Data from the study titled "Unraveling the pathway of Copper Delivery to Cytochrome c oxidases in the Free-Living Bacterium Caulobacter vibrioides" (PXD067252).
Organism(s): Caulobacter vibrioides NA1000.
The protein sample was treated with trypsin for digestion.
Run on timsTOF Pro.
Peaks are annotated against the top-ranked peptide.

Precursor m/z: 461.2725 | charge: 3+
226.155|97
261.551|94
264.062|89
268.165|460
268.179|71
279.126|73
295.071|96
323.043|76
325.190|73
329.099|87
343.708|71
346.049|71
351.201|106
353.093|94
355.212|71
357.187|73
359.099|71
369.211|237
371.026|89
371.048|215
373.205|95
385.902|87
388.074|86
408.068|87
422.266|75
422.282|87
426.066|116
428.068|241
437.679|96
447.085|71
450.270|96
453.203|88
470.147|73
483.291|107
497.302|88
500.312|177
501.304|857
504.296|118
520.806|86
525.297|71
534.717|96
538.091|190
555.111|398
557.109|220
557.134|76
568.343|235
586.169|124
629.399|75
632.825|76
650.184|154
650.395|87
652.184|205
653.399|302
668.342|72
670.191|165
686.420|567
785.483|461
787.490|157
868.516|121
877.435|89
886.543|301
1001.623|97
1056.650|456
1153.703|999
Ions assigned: 501.304 -> y4 | 629.399 -> y5 | 686.420 -> y6 | 343.708 -> y6^2 | 785.483 -> y7 | 886.543 -> y8 | 500.312 -> y9^2 | 1056.650 -> y10 | 1153.703 -> y11 | 483.291 -> y4-H2O | 868.516 -> y8-H2O | 568.343 -> y11-H2O^2 | 226.155 -> internal KP | 268.165 -> internal LPG | 369.211 -> internal PGLT
Likeliest peptide: DLPGLTVGKPEKK
Assignment confidence: 99%
Alternatives: none
Modifications: none; Chemical formula: C62H108N16O19; Monoisotopic mass: 1380.7977 Da; Explained intensity: 48%; Protein: Acyl-CoA dehydrogenase, short-chain specific (CCNA_00436, A0A0H3C4N6); Observed mass: 1380.796 Da